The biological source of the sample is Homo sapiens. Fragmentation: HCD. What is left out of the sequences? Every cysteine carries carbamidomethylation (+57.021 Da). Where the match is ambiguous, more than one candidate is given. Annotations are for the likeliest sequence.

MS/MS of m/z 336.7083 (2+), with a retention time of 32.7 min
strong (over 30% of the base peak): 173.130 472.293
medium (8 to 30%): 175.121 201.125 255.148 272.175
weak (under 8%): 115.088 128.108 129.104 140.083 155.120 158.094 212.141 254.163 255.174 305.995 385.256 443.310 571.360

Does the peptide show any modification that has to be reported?
No.

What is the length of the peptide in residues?
6 residues.

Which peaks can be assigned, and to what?
175.121 (y1 +R), 272.175 (y2 +P), 385.256 (y3 +L), 472.293 (y4 +S), 571.360 (y5 +V), 201.125 (b2 +TV), 158.094 (y1-NH3), 254.163 (y2-H2O), 255.148 (y2-NH3), 173.130 (a2)

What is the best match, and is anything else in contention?
#1 TVSLPR (99%)

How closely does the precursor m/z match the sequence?
We calculate m/z 336.7056, so the error is +8.1 ppm.